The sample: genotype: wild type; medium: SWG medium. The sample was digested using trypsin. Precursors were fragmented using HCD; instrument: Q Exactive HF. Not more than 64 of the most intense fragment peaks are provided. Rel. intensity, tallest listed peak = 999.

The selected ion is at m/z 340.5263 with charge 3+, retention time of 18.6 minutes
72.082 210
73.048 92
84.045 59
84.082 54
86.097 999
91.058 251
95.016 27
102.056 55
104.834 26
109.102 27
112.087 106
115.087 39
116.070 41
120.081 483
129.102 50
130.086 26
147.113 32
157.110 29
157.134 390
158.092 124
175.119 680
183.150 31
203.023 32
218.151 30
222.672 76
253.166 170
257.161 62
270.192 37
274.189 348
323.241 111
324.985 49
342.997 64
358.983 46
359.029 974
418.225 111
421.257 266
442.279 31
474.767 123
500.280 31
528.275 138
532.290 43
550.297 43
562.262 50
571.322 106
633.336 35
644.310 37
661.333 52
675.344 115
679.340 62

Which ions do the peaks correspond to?
* 175.119 = y1 +R
* 274.189 = y2 +V
* 421.257 = y3 +F
* 550.297 = y4 +E
* 679.340 = y5 +E
* 418.225 = y6(2+) +R
* 474.767 = y7(2+) +L
* 157.110 = y1-18
* 158.092 = y1-17
* 257.161 = y2-17
* 532.290 = y4-18
* 661.333 = y5-18
* 157.134 = a2
* 270.192 = internal-LR
* 528.275 = internal-LREE
* 562.262 = internal-REEF
* 72.082 = imm V
* 84.045 = imm E-18
* 86.097 = imm L/I
* 102.056 = imm E
* 112.087 = imm R-17
* 120.081 = imm F

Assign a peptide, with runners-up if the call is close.
ALREEFVR [high]

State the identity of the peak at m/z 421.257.
That's y3 at m/z 421.257, in other words the last 3 residues (FVR), charge 1+.

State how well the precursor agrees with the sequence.
The deviation from the calculated m/z of 340.5259 is +1.1 ppm.